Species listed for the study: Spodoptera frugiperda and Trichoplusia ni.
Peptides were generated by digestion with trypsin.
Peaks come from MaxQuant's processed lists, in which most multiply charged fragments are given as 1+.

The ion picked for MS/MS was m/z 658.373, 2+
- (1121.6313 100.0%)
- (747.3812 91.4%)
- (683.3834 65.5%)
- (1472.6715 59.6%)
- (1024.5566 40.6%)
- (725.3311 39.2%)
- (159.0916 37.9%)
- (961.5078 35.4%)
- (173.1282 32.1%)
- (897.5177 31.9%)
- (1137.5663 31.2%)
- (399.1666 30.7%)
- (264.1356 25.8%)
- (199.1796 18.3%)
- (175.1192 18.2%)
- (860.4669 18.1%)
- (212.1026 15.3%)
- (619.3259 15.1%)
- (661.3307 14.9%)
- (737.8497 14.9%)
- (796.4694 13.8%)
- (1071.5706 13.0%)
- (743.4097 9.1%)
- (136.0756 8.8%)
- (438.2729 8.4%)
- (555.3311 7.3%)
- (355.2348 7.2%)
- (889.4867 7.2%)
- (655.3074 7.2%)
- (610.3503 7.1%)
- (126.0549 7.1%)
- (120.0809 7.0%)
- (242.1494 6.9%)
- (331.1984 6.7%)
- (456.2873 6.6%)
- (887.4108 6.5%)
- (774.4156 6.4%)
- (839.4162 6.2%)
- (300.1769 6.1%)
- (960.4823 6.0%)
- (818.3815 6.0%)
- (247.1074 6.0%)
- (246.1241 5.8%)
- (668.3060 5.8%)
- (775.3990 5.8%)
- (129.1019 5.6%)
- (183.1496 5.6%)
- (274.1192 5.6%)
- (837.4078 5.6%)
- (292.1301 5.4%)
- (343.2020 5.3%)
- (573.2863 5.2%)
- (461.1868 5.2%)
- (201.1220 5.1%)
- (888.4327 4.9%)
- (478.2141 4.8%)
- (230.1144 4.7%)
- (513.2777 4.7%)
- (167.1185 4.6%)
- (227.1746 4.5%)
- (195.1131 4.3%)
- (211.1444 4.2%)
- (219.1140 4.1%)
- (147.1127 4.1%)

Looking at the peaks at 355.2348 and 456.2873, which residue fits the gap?
Between the peaks lies a gap of 101.0525, matching threonine (T), for which the residue mass is 101.0477.

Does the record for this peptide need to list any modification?
Affirmative: oxidation on M9.

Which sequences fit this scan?
LLQTIGAPM[Oxidation]SLR
Confidence: 0.99

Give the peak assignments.
175.12 y1, 619.33 y5, 747.38 y7, 860.47 y8, 961.51 y9, 227.17 b2, 355.23 b3, 456.29 b4, 683.38 y7-CH4SO, 796.47 y8-CH4SO, 897.52 y9-CH4SO, 1071.57 y10-H2O, 438.27 b4-H2O, 199.18 a2, 242.15 int(IGA)

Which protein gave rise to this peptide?
Vacuolar protein-sorting-associated protein 36 (LOC113508447, A0A7E5X299, Trichoplusia ni), residues 308 to 319.

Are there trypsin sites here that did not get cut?
No.